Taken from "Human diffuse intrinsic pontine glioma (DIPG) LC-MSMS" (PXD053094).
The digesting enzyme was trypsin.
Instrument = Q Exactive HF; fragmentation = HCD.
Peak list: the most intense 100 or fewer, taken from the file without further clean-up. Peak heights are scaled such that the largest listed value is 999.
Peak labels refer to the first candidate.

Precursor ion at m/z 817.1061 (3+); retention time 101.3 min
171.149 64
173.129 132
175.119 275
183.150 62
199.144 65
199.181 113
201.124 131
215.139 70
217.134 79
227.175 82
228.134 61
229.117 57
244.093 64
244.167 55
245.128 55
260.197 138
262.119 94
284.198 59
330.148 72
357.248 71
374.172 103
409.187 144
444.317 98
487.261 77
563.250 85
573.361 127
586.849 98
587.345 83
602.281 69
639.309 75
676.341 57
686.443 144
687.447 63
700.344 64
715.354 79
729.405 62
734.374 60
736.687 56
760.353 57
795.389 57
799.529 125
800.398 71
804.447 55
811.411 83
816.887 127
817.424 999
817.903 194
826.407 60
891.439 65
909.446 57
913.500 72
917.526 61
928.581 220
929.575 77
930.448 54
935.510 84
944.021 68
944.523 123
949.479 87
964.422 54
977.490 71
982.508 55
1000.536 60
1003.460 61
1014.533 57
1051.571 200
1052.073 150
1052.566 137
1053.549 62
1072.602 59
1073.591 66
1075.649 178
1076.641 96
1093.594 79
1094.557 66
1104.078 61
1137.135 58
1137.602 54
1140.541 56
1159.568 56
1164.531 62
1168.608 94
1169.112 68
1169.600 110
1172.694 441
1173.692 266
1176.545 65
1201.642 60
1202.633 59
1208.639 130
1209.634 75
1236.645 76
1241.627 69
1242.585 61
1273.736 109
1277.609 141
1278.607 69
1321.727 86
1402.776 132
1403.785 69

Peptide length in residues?
Number of residues: 21.

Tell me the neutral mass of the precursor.
The expression (m/z − 1.00728) × 3 evaluates to 2448.296 Da.

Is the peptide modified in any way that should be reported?
Yes, the peptide carries oxidation on M3.

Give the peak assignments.
260.197: y2 +LK, 444.317: y4 +AL, 573.361: y5 +E, 686.443: y6 +I, 799.529: y7 +L, 928.581: y8 +E, 1075.649: y9 +F, 1172.694: y10 +P, 586.849: y10²⁺, 1273.736: y11 +T, 1402.776: y12 +E, 944.021: y16²⁺, 1051.571: y18²⁺ +SQ, 1168.608: y20²⁺ +SM[+15.9949], 201.124: b2 +LS, 563.250: b5 +M[+15.9949]SQ, 676.341: b6 +L, 1176.545: b10, 1277.609: b11 +T, 639.309: b11²⁺, 935.510: y16-NH3²⁺, 330.148: b3-H2O, 930.448: b16-NH3²⁺, 173.129: a2, 811.411: p-NH3³⁺, 374.172: internal PFE, 587.345: y10²⁺ iso1, 687.447: y6 iso1, 944.523: y16²⁺ iso1, 1052.073: y18²⁺ iso1, 1052.566: y18²⁺ iso2, 1169.112: y20²⁺ iso1, 1173.692: y10 iso1, 1278.607: b11 iso1, 1403.785: y12 iso1

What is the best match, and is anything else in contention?
1. LSM[+15.9949]SQLNEKETPFELIEALLK 0.99

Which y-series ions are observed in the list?
y2, y4, y5, y6, y7, y8, y9, y10, y11, y12, y16, y18 and y20.